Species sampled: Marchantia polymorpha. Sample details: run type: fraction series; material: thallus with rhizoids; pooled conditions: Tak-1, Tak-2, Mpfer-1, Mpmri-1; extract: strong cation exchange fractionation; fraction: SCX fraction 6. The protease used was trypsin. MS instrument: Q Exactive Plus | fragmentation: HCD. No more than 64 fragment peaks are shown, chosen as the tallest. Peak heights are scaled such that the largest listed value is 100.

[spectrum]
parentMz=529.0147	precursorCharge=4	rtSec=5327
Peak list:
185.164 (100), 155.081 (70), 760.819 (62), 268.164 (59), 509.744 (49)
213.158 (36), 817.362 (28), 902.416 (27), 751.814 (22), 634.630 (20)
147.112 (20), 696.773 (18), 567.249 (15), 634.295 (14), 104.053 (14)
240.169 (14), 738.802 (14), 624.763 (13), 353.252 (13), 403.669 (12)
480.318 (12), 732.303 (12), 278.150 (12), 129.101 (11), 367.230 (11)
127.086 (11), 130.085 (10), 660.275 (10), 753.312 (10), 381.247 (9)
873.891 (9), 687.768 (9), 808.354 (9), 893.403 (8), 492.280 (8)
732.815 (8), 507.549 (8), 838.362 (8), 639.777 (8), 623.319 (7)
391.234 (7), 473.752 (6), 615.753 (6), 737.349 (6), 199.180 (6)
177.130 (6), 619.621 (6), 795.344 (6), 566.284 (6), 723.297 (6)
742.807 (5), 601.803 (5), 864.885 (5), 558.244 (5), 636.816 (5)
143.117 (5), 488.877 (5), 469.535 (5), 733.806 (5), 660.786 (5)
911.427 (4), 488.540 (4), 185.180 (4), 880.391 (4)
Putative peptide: VLPGLIGGSADLASSNMTLMK, carrying a calcium ion in place of two protons (+37.947 Da) at an undetermined site
Confidence in the match: 0.90
Other possibilities: none
Protein match: transketolase (AXG93_3340s1130, A0A176VV86)
Residues: 583-603
Protein's organism: Marchantia polymorpha
Assigned peaks: 147.112 y1, 278.150 y2, 391.234 y3, 492.280 y4, 623.319 y5, 911.427 y8, 624.763 y11^2, 660.275 y12^2, 732.303 y14^2, 760.819 y15^2, 817.362 y16^2, 873.891 y17^2, 902.416 y18^2, 213.158 b2, 367.230 b4, 480.318 b5, 129.101 y1-18, 130.085 y1-17, 615.753 y11-18^2, 723.297 y14-18^2, 751.814 y15-18^2, 808.354 y16-18^2, 864.885 y17-18^2, 893.403 y18-18^2, 185.164 a2, 127.086 internal PG-28, 155.081 internal PG, 268.164 internal LPG, 381.247 internal LPGL, 104.053 M immonium